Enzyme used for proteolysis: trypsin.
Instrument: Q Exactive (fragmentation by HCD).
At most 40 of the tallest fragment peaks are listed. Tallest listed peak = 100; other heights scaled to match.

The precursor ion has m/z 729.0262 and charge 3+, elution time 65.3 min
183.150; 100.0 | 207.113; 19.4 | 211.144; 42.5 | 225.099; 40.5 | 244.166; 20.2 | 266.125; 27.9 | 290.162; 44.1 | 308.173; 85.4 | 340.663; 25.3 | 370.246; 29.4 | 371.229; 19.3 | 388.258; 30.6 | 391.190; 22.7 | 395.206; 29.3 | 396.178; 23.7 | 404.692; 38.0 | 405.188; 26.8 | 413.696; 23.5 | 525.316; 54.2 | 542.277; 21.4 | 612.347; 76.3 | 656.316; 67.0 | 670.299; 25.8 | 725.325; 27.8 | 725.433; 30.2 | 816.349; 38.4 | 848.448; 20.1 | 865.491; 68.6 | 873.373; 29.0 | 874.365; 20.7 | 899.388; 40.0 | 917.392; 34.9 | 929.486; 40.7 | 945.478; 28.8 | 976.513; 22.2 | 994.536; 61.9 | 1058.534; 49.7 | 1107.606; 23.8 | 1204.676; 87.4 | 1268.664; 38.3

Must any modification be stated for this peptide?
Yes. To report: carbamidomethylation on C7 and oxidation on M13.

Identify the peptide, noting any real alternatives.
1. VAHSFNC(+57.02)TPIEGM(+15.99)LSHQLK (confidence 99%)

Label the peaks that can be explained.
mz,ion
183.150,int. PI-CO
1204.676,y11-CH4SO
308.173,b3
612.347,y5
865.491,y8-CH4SO
656.316,b6
994.536,y9-CH4SO
525.316,y4
1058.534,y9
290.162,b3-H2O
211.144,int. PI
929.486,y8
225.099,int. HS
816.349,b7
1268.664,y11
917.392,b8
388.258,y3
725.433,y6
370.246,y3-H2O
395.206,b4
266.125,int. HQ
542.277,b5
371.229,y3-NH3

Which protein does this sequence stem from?
Proliferation-associated protein 2G4 (PA2G4, Q9UQ80), residues 173 to 191.